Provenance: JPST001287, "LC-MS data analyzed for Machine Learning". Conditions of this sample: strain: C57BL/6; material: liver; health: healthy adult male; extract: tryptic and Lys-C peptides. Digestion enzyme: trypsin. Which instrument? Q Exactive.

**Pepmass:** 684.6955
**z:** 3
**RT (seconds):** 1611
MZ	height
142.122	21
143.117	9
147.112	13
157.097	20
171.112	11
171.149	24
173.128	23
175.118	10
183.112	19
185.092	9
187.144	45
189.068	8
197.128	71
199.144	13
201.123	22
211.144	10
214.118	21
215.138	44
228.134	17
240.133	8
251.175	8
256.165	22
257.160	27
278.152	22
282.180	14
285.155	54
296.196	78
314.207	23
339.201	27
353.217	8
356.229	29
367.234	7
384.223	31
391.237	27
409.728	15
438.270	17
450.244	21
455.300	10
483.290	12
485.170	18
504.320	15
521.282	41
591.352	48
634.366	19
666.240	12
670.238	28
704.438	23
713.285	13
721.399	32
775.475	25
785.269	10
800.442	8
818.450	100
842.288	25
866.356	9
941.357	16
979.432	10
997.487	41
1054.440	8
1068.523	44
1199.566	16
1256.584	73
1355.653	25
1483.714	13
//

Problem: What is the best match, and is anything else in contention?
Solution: {"ITVVGVGAVGMAC[+119.0041]AISILMK": "good"}

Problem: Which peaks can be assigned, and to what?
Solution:
mz,ion
143.12,int(AV-CO)
147.11,y1
157.10,int(VG)
171.11,int(AV)
171.15,int(VV-CO)
173.13,int(TV-CO)
183.11,int(TV-H2O)
187.14,a2
189.07,int(GM)
197.13,b2-H2O
199.14,int(VV)
201.12,int(TV)
214.12,int(GVG)
215.14,b2
228.13,int(VGA)
256.17,int(VVG)
278.15,y2
285.16,int(GVGA)
296.20,b3-H2O
314.21,b3
391.24,y3
504.32,y4
591.35,y5
704.44,y6
775.48,y7
997.49,y8
1068.52,y9
1199.57,y10
1256.58,y11
1355.65,y12
1483.71,y14

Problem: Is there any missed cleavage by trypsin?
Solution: None.

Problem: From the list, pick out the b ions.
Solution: b2 and b3.

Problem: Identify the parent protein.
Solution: L-lactate dehydrogenase A chain (Ldha, P06151), residues 23 to 42.